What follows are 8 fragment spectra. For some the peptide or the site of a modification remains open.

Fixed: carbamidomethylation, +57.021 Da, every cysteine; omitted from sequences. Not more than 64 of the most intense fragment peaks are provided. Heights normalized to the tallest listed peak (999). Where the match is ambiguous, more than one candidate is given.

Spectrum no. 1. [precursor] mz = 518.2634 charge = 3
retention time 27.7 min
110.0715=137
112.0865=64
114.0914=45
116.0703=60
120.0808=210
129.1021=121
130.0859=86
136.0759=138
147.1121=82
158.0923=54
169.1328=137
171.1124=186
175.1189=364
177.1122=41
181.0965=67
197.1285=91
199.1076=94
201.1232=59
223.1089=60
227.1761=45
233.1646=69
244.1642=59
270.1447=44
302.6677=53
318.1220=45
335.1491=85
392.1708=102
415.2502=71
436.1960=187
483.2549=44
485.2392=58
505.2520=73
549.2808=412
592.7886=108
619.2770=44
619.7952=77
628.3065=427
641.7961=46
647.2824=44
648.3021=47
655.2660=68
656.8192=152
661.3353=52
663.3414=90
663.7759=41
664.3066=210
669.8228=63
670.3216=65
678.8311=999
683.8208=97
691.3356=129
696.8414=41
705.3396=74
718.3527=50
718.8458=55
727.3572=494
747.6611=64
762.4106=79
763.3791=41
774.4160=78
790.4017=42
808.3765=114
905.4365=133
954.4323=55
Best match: no confident match

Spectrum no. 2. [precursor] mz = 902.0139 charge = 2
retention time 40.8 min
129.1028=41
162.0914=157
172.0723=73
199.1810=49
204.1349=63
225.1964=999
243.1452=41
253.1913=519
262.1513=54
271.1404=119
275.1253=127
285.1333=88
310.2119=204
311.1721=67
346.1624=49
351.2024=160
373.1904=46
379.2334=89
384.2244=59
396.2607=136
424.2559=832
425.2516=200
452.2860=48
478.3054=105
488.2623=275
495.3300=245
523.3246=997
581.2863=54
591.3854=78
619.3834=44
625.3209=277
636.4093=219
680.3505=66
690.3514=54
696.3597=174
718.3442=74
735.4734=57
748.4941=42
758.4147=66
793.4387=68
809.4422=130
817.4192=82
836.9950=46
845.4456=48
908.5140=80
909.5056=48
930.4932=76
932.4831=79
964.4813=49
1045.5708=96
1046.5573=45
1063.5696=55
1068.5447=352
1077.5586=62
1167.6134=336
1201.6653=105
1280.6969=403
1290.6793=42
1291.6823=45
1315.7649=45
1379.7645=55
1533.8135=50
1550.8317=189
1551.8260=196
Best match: (+26)-LLGNVLVCVLAHHFGK
ID confidence: very likely, 85%
Competing matches: something else (long shot, 15%)
Intensity explained: 78% | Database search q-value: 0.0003
Peaks accounted for:
- 129.1028: y1-H2O
- 172.0723: GN internal
- 204.1349: y2
- 225.1964: a2
- 253.1913: b2
- 271.1404: GNV internal
- 275.1253: HH internal
- 285.1333: HF internal
- 310.2119: b3
- 346.1624: AHH internal
- 351.2024: y3
- 373.1904: LVC internal
- 384.2244: LGNV internal
- 396.2607: a4
- 424.2559: b4
- 488.2623: y4
- 495.3300: a5
- 523.3246: b5
- 619.3834: b6-NH3
- 625.3209: y5
- 636.4093: b6
- 696.3597: y6
- 735.4734: b7
- 809.4422: y7
- 908.5140: y8
- 1068.5447: y9
- 1167.6134: y10
- 1280.6969: y11
- 1315.7649: b12
- 1379.7645: y12
- 1533.8135: y14-NH3
- 1550.8317: y14
- 1551.8260: y14 isotope

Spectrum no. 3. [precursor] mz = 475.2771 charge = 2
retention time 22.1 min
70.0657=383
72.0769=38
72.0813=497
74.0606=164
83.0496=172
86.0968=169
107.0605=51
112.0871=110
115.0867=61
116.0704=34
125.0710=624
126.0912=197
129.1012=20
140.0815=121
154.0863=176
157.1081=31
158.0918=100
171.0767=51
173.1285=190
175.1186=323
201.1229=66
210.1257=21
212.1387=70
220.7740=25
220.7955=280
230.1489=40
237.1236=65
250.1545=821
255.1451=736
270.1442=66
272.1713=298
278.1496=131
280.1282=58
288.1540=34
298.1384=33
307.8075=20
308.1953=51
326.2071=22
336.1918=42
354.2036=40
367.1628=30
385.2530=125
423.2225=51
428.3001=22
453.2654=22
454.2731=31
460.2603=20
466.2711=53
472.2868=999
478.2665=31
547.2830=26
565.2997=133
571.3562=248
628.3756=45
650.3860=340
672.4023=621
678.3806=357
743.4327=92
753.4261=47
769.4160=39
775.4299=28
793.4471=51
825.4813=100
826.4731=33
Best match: unassigned

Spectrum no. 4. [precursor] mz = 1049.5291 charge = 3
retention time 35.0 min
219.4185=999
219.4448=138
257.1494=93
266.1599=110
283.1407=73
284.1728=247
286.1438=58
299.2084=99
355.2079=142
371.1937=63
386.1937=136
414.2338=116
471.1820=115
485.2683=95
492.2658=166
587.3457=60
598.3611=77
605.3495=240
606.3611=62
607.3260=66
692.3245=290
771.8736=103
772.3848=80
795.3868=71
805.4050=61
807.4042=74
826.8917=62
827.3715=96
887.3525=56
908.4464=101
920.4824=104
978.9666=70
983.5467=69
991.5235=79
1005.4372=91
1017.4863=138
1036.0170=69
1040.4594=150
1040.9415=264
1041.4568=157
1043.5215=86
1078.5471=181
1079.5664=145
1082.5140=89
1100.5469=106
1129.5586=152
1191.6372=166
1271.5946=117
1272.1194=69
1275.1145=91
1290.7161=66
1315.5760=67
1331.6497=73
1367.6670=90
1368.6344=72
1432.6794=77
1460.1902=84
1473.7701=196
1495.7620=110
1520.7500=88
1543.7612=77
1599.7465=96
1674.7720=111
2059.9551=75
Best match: KVADALTNAVAHVDDMPNALSALSDLHAHK and a sodium ion in place of a proton (+21.982 Da), position not fixed by the fragments
ID confidence: very likely, 90%
Competing matches: -
Peaks accounted for:
- 266.1599: y2-H2O
- 283.1407: PNA internal
- 284.1728: y2
- 299.2084: b3
- 355.2079: y3
- 371.1937: ADAL internal
- 414.2338: b4
- 485.2683: b5
- 492.2658: y4
- 598.3611: b6
- 605.3495: y5
- 771.8736: b15^2
- 807.4042: y7
- 920.4824: y8
- 983.5467: b10
- 991.5235: y9
- 1043.5215: precursor-H2O^3
- 1078.5471: y10
- 1082.5140: y20^2
- 1191.6372: b12
- 1271.5946: b25^2
- 1275.1145: y24^2
- 1290.7161: b13
- 1331.6497: y25^2
- 1460.1902: y28^2
- 1473.7701: y14

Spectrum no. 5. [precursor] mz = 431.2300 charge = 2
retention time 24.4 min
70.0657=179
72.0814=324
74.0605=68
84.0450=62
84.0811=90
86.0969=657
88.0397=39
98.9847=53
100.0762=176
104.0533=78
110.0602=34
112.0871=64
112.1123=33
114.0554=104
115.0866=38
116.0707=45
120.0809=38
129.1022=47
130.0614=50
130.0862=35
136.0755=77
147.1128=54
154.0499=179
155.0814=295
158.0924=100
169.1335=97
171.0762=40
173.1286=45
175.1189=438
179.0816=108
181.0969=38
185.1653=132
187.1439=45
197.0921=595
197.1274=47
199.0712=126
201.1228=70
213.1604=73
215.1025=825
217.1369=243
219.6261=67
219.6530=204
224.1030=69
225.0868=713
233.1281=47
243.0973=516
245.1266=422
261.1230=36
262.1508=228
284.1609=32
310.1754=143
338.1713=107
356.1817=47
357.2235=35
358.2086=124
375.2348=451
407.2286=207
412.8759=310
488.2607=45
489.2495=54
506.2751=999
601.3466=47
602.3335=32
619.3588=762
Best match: (+26)-DTLMISR
ID confidence: very likely, 85%
Competing matches: something else (long shot, 15%)
Intensity explained: 61% | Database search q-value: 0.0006
Peaks accounted for:
- 74.0605: imm. T
- 86.0969: imm. L/I
- 88.0397: imm. D
- 104.0533: imm. M
- 112.0871: imm. R-NH3
- 114.0554: a1
- 158.0924: y1-NH3
- 173.1286: IS-CO internal
- 175.1189: y1
- 201.1228: IS internal
- 215.1025: a2
- 225.0868: b2-H2O
- 243.0973: b2
- 245.1266: y2-NH3
- 262.1508: y2
- 338.1713: b3-H2O
- 356.1817: b3
- 357.2235: y3-H2O
- 358.2086: y3-NH3
- 375.2348: y3
- 488.2607: y4-H2O
- 489.2495: y4-NH3
- 506.2751: y4
- 601.3466: y5-H2O
- 602.3335: y5-NH3
- 619.3588: y5

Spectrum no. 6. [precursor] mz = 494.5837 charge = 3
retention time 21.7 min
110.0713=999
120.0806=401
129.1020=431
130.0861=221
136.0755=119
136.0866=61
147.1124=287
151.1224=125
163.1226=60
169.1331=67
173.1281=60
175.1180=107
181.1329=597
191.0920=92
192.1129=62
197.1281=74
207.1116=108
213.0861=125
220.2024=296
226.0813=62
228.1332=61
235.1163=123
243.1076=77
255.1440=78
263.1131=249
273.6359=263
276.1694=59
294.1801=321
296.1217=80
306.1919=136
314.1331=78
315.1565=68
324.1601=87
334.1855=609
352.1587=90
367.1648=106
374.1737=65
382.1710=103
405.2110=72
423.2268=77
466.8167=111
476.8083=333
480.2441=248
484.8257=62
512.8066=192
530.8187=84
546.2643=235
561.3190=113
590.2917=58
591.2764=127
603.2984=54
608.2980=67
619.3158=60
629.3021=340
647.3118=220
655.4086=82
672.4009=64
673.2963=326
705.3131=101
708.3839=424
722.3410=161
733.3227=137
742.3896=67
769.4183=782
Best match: (+26)-LGHPDTLNQGEFK
ID confidence: very likely, 85%
Competing matches: something else (long shot, 15%)
Intensity explained: 55% | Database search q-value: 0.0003
Peaks accounted for:
- 110.0713: imm. H
- 120.0806: imm. F
- 129.1020: y1-H2O
- 130.0861: y1-NH3
- 147.1124: y1
- 169.1331: a2
- 197.1281: b2
- 213.0861: PD internal
- 228.1332: LN internal
- 235.1163: HP internal
- 243.1076: NQ internal
- 273.6359: b5^2
- 276.1694: y2-H2O
- 294.1801: y2
- 296.1217: PDT-H2O internal
- 306.1919: a3
- 314.1331: PDT internal
- 315.1565: b6-H2O^2
- 324.1601: b6^2
- 334.1855: b3
- 405.2110: y3-H2O
- 423.2268: y3
- 480.2441: y4
- 546.2643: b5
- 590.2917: y5-H2O
- 591.2764: y5-NH3
- 608.2980: y5
- 619.3158: a6
- 629.3021: b6-H2O
- 647.3118: b6
- 705.3131: y6-NH3
- 722.3410: y6
- 742.3896: b7-H2O

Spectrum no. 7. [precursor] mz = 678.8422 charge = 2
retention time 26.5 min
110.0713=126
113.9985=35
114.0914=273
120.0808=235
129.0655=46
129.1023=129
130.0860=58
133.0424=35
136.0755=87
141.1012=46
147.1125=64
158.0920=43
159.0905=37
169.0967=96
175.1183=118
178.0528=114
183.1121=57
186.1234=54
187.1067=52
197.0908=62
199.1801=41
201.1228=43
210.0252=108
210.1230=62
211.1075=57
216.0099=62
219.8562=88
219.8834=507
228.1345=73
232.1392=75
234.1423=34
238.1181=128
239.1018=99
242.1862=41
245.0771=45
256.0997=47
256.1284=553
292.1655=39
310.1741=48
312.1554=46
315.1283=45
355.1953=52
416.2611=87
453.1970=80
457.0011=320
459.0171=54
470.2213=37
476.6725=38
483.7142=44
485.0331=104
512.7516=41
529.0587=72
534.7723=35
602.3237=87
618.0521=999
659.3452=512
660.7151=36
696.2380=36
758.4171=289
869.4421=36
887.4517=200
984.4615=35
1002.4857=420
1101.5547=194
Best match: (ac)-VNVDEVGGEALGR
ID confidence: likely, 65%
Competing matches: something else (long shot, 35%)
Peaks accounted for:
- 114.0914: a1
- 158.0920: y1-NH3
- 175.1183: y1
- 228.1345: a2
- 232.1392: y2
- 238.1181: b2-H2O
- 239.1018: b2-NH3
- 245.0771: DE internal
- 256.1284: b2
- 315.1283: GGEA internal
- 355.1953: b3
- 416.2611: y4
- 453.1970: b4-NH3
- 470.2213: b4
- 602.3237: y6
- 659.3452: y7
- 758.4171: y8
- 869.4421: y9-H2O
- 887.4517: y9
- 984.4615: y10-H2O
- 1002.4857: y10
- 1101.5547: y11

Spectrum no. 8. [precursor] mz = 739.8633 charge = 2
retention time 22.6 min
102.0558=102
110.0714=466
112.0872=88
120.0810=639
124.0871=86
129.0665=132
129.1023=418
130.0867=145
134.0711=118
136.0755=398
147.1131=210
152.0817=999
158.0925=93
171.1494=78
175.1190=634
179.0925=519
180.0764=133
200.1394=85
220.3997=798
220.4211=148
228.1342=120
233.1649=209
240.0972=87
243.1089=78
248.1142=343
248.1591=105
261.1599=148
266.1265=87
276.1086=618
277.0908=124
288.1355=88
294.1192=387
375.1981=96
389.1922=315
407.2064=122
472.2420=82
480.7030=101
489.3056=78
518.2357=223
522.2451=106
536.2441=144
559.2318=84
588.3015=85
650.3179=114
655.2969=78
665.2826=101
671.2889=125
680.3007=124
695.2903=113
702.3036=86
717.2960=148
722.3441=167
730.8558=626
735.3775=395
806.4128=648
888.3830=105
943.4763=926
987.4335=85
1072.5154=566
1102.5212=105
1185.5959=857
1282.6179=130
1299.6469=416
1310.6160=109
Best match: (ac)-HNLEHAFNVAER
ID confidence: very likely, 90%
Competing matches: -
Intensity explained: 65% | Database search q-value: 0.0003
Peaks accounted for:
- 102.0558: imm. E
- 110.0714: imm. H
- 112.0872: imm. R-NH3
- 120.0810: imm. F
- 152.0817: a1
- 158.0925: y1-NH3
- 175.1190: y1
- 180.0764: b1
- 200.1394: NL-CO internal
- 228.1342: NL internal
- 266.1265: a2
- 276.1086: b2-H2O
- 277.0908: b2-NH3
- 294.1192: b2
- 375.1981: y3
- 389.1922: b3-H2O
- 407.2064: b3
- 472.2420: y8^2
- 518.2357: b4-H2O
- 536.2441: b4
- 588.3015: y5
- 650.3179: y11^2
- 655.2969: b5-H2O
- 730.8558: precursor-H2O^2
- 735.3775: y6
- 806.4128: y7
- 943.4763: y8
- 987.4335: b8-H2O
- 1072.5154: y9
- 1185.5959: y10
- 1282.6179: y11-NH3
- 1299.6469: y11

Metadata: Peptides were produced with trypsin as the protease. Spectra from Q Exactive HF, fragmentation method HCD.